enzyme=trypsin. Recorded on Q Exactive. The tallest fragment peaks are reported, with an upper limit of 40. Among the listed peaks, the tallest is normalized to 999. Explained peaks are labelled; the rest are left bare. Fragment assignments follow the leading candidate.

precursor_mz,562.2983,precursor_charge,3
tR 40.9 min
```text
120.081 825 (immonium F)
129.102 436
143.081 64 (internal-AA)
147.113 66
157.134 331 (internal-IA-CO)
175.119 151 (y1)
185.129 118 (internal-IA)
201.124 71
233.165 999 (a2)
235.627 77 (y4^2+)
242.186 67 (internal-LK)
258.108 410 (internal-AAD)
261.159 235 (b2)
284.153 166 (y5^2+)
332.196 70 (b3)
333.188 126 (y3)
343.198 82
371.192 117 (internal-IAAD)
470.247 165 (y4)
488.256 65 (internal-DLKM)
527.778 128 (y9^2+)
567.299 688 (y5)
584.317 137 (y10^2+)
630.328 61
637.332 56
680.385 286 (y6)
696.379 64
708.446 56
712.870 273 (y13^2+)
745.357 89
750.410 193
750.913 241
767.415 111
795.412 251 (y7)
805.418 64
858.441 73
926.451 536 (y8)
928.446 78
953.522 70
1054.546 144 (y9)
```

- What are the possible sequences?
  FIAADLKMDIPHSAR [almost certain, 99%]

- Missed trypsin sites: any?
  missed=1; after K7.

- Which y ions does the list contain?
  y1, y3, y4, y5, y6, y7, y8, y9, y10 and y13.

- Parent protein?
  Methyltransferase (FRAAL4035, Q0RIJ1), residues 21 to 35.

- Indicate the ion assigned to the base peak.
  m/z: 233.165 | Ion: a2 | Description: the first 2 residues (FI), charge 1+, minus CO